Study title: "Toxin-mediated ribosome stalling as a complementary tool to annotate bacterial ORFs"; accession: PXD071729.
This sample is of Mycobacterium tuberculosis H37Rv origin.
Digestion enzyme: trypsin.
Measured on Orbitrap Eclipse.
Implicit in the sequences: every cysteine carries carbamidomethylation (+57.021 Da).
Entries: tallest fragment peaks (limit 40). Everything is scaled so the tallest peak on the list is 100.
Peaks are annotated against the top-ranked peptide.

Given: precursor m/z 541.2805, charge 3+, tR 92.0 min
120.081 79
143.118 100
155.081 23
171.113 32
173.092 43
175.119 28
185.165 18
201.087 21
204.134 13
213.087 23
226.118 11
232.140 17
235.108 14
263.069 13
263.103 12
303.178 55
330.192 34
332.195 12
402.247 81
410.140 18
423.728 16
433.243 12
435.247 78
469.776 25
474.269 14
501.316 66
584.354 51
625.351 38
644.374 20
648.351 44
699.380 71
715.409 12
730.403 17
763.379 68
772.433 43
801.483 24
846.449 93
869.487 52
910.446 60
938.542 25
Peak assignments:
173.092: a2
201.087: b2
204.134: y2
332.195: y4
433.243: y5
469.776: y10^2
625.351: y13^2
801.483: y9
938.542: y10
Leading candidate: AEGDPDVHAVVVTGAGK
Assignment confidence: probable, 90%
Chemical formula: C69H112N20O25
Precursor error: +5.5 ppm
Intensity explained: 14%
Backbone bonds with an ion: 7 of 16
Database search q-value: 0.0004
Species: Mycobacterium tuberculosis
Neutral mass: 1620.820 Da
Residues whose order the peaks leave open: A1-E2, G3-D4, P5-V7, A9-V12, G14-A15, G16-K17
Probably co-isolated: AVFDM[+15.9949]VVAGR [z=2] - b2 171.113, y1 175.119, y2 232.140, y3 303.178, y4 402.247, y5 501.316, y6 648.351, y7 763.379, y8 910.446